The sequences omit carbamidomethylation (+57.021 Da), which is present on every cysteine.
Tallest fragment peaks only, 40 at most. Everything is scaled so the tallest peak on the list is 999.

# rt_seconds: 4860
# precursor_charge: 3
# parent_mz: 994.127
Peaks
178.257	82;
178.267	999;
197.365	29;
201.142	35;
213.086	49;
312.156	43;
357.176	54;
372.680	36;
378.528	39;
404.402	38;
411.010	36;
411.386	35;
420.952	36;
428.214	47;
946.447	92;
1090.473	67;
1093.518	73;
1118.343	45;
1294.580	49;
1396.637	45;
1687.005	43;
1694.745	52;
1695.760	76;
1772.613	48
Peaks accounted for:
* 946.447 = y(8)+
* 1093.518 = y(9)+
* 1294.580 = y(11)+
* 1694.745 = y(15)+
* 1090.473 = y(20)++
* 357.176 = b(3)+
* 428.214 = b(4)+
* 312.156 = int(PDV)
* 1695.760 = y(15)+ isotope
Peptide: NLEAPYIPDVSSPSDTSNFDVDDDVLR 0.90
Mods: none
Calculated monoisotopic mass: 2979.3622 Da
Matched intensity: 26%
Backbone bonds with an ion: 7 of 26
Protein: non-specific serine/threonine protein kinase (CDC42BPB, A0A096NJX0)
Residues whose order the peaks leave open: N1-E3, P5-I7, P8-S12, P13-T16, S17-N18, D20-R27

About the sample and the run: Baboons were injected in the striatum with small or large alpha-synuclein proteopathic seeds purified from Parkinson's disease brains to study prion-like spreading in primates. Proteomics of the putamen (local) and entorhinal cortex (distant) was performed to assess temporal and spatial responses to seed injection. Experimental condition: organism: Papio (baboon). Cleaved with trypsin. Fragmentation was carried out by HCD, with Orbitrap Fusion Lumos as the instrument.